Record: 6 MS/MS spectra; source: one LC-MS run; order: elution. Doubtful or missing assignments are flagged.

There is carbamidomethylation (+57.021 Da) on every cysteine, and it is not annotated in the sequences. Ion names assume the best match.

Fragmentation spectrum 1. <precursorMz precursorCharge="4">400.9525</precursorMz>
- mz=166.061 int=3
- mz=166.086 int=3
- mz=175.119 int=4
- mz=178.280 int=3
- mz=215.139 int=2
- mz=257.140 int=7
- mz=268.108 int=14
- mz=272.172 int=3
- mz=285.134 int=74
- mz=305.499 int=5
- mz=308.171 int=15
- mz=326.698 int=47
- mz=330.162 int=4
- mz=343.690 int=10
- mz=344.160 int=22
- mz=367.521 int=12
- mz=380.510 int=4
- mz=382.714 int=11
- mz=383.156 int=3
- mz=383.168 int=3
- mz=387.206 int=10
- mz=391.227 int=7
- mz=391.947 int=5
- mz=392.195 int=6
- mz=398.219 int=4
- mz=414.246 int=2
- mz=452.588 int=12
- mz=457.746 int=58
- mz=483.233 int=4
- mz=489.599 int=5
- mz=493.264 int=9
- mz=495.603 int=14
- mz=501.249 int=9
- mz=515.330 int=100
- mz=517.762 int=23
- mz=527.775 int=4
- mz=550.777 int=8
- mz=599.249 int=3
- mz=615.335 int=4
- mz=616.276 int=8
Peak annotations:
457.746: y8^2
308.171: y5^2
367.521: y10^3
343.690: y6^2
387.206: b3
493.264: y9^2
501.249: b4
616.276: b5
550.777: y10^2
305.499: y8^3
615.335: y5
483.233: b4-H2O
599.249: b5-NH3
Candidates, best first:
* CLLNN[Deamidated]ADLAPHHPK - good
Modified residues: deamidation on N5
Theoretical neutral mass: 1599.7828 Da
Mass error: -1.2 ppm

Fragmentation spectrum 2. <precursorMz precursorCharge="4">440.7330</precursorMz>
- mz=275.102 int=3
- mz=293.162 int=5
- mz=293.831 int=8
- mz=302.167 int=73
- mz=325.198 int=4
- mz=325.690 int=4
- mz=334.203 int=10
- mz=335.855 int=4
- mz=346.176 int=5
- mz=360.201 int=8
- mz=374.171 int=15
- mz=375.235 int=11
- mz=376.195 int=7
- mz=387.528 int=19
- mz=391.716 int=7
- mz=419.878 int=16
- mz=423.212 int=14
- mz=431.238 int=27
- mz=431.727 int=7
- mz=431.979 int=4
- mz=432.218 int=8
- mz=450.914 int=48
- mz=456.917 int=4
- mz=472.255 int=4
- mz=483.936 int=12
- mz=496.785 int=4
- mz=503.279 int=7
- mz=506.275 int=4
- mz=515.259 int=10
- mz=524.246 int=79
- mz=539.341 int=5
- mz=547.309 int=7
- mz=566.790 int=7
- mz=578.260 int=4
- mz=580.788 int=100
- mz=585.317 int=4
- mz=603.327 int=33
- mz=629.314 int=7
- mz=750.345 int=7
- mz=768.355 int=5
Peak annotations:
374.171: b3-H2O
334.203: y5^2
293.831: y7^3
391.716: y6^2
750.345: b7-H2O
547.309: y9^2
431.727: y7-NH3^2
539.341: y4
768.355: b7
325.690: y5-NH3^2
578.260: b5-H2O
496.785: y8^2
456.917: y12^3
275.102: b2-H2O
Candidates, best first:
* EYVGFATLPN[Deamidated]QVHRK - fair
* EYVGFATLPNQ[Deamidated]VHRK - speculative

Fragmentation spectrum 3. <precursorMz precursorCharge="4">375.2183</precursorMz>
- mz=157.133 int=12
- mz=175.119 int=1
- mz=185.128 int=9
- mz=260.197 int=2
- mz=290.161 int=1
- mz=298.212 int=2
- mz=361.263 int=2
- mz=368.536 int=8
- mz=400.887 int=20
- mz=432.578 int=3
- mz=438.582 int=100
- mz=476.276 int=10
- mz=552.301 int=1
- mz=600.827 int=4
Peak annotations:
438.582: y11^3
400.887: y10^3
157.133: a2
476.276: y12^3
185.128: b2
368.536: y9^3
600.827: y10^2
298.212: b3
552.301: y9^2
Candidates, best first:
* ALLPHLQDHNLVK - good
Modified residues: none
Theoretical neutral mass: 1496.8463 Da
Mass error: -1.5 ppm

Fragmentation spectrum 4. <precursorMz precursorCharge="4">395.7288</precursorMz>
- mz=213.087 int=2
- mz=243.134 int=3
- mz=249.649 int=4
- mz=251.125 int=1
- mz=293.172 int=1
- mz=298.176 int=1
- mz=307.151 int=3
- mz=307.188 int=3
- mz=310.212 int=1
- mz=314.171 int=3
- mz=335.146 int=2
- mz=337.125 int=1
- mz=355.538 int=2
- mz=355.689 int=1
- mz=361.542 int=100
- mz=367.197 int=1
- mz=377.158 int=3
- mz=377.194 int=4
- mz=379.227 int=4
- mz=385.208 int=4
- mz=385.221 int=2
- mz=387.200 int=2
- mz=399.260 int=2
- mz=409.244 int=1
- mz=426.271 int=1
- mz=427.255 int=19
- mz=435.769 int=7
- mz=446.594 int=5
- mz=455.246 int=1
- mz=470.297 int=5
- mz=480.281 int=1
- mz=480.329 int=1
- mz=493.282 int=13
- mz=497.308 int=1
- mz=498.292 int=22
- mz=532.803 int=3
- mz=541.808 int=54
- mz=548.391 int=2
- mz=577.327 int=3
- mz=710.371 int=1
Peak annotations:
361.542: y9^3
541.808: y9^2
498.292: b5
427.255: b4
493.282: y8^2
435.769: y7^2
446.594: y12^3
470.297: a5
379.227: y6^2
385.208: Q[Deamidated]ALA internal
532.803: y9-H2O^2
314.171: b3
577.327: y10^2
243.134: b2
399.260: a4
385.221: y10^3
213.087: PD internal
480.281: b5-H2O
710.371: b7
409.244: b4-H2O
Candidates, best first:
* LQ[Deamidated]ALAPDLFHGLRK - firm
Modified residues: deamidation on Q2
Theoretical neutral mass: 1578.8882 Da
Mass error: -1.3 ppm

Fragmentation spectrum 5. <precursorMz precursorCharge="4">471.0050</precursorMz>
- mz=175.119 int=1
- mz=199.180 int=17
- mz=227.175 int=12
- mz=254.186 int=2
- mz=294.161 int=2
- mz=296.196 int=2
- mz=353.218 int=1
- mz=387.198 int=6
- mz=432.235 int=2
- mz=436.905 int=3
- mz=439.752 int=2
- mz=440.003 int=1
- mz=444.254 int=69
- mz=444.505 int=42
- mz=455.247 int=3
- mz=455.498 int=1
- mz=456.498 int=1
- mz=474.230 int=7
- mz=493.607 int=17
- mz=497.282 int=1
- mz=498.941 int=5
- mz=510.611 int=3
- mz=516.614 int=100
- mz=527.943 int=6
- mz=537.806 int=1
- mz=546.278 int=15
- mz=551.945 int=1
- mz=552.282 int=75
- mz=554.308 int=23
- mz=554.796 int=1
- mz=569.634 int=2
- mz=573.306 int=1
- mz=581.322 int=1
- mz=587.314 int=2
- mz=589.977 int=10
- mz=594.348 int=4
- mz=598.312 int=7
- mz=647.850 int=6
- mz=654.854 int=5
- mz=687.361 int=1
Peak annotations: -
Candidates, best first: unidentified

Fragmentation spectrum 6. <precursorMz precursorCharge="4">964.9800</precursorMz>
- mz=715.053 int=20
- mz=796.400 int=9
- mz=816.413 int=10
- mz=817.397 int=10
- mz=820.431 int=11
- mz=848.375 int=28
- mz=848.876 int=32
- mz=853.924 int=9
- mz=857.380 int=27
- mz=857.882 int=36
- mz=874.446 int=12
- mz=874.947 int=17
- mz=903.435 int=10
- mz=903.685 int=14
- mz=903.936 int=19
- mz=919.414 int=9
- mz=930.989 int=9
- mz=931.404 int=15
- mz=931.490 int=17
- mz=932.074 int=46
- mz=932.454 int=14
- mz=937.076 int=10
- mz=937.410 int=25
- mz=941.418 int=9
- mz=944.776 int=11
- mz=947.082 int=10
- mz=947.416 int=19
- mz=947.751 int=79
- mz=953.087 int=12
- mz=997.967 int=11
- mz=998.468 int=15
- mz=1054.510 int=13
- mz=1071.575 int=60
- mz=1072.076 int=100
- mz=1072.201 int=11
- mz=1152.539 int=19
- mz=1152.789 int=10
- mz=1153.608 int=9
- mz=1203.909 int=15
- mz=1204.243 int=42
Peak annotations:
1072.076: y20^2 13C
1071.575: y20^2
857.882: b15^2 13C
848.876: b15-H2O^2 13C
848.375: b15-H2O^2
857.380: b15^2
931.490: y17^2 13C
874.947: y16^2 13C
998.468: b18^2 13C
1054.510: b19^2
874.446: y16^2
997.967: b18^2
941.418: b17^2
930.989: y17^2
Candidates, best first:
* THVTLHGAELCDESYPALLTDIPVGDLHPGEQLEK with an M+2 precursor - tentative

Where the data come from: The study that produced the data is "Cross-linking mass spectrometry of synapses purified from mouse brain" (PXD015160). organism=Mus musculus. Sample conditions: material: hippocampal synaptosomes; treatment: DSSO cross-linking. Cleavage enzyme: trypsin. Spectra were recorded on LTQ Orbitrap using CID fragmentation.